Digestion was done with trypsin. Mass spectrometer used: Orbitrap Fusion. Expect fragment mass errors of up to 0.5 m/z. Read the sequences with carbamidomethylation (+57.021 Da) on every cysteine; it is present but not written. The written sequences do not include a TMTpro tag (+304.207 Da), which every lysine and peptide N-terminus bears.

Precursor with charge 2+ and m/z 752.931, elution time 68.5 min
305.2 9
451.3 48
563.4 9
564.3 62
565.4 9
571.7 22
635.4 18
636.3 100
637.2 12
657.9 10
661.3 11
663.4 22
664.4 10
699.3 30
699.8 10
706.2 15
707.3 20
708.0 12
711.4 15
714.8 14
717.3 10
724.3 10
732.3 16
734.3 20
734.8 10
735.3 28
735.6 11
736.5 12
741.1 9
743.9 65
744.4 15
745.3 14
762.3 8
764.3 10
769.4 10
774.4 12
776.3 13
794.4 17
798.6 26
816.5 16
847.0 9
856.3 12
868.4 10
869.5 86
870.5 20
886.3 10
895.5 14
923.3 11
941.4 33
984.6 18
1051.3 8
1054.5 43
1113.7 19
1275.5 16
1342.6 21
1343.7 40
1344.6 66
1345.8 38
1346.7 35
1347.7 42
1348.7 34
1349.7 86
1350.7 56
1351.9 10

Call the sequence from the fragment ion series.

At charge 2+, a precursor m/z of 752.931 gives a neutral mass of 1503.847 Da.

y ions read from the C-terminal end; the starting point is water plus a proton (19.018):
y1 451.3: +432.3 = K(+304.21)
y2 564.3: +113.0 = L/I
y3 711.4: +147.1 = F
y4 798.6: +87.2 = S
y5 869.5: +70.9 = A
y6 984.6: +115.1 = D
y7 1113.7: +129.1 = E
End of the y ladder to MH+: 391.2 = S with the terminal +304.21

b ions: N-terminus first, starting mass one proton (1.007):
b? 636.3: +635.3 = an unresolved gap
b? 707.3: +71.0 = A
b? 794.4: +87.1 = S
b? 941.4: +147.0 = F
b? 1054.5: +113.1 = L/I
MH+ less water exceeds the last b ion by 432.3, corresponding to K(+304.21)

The matching peptide is SEDASFLK; 1503.843 Da is its calculated mass. The masses do not tell L from I, so that choice is not read from the ladders.

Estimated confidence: 99%
Assigned peaks:
| m/z | ion |
|---|---|
| 451.3 | y(1) |
| 564.3 | y(2) |
| 565.4 | y(2) iso1 |
| 636.3 | b(3) |
| 637.2 | b(3) iso1 |
| 707.3 | b(4) |
| 711.4 | y(3) |
| 743.9 | prec-H2O++ |
| 776.3 | b(5)-H2O |
| 794.4 | b(5) |
| 798.6 | y(4) |
| 869.5 | y(5) |
| 870.5 | y(5) iso1 |
| 941.4 | b(6) |
| 984.6 | y(6) |
| 1054.5 | b(7) |
| 1113.7 | y(7) |